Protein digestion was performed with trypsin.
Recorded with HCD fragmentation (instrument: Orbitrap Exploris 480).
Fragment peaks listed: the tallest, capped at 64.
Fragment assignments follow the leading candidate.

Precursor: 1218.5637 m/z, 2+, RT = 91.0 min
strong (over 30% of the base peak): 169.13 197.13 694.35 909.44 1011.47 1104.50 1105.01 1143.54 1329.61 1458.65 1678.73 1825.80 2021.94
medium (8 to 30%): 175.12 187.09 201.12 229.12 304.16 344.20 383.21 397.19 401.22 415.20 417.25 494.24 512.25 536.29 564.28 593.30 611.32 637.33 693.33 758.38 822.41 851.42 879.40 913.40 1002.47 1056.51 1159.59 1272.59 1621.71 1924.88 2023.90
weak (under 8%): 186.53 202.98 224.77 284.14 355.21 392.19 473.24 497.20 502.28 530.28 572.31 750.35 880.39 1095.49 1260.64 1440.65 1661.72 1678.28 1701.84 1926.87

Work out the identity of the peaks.
175.12: y_1 +R; 304.16: y_2 +E; 417.25: y_3 +I; 637.33: y_5 +GY; 694.35: y_6 +G; 822.41: y_7 +Q; 909.44: y_8 +S; 1056.51: y_9 +F; 1143.54: y_10 +S; 1272.59: y_11 +E; 1329.61: y_12 +G; 1458.65: y_13 +E; 1621.71: y_14 +Y; 1678.73: y_15 +G; 1825.80: y_16 +F; 913.40: y_16²⁺; 1924.88: y_17 +V; 2021.94: y_18 +P; 1011.47: y_18²⁺; 1104.50: y_19²⁺ +W; 229.12: b_2 +EV; 415.20: b_3 +W; 512.25: b_4 +P; 611.32: b_5 +V; 758.38: b_6 +F; 1661.72: y_15-NH3; 1002.47: y_18-H2O²⁺; 1095.49: y_19-H2O²⁺; 397.19: b_3-H2O; 494.24: b_4-H2O; 593.30: b_5-H2O; 201.12: a_2; 169.13: int. PV-CO; 197.13: int. PV; 284.14: int. WP; 344.20: int. PVF; 383.21: int. VWP; 401.22: int. PVFG; 497.20: int. FGYE; 530.28: int. WPVF; 564.28: int. PVFGY; 693.33: int. PVFGYE; 1105.01: y_19²⁺ 13C

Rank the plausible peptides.
EVWPVFGYEGESFSQGGYIER
Probability correct: 0.99

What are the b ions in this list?
b2, b3, b4, b5 and b6.

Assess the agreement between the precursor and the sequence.
The calculated m/z comes out at 1218.5608, for an error of +2.4 ppm.

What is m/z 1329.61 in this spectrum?
m/z 1329.61 represents y_12, namely the last 12 residues (GESFSQGGYIER), charge 1+.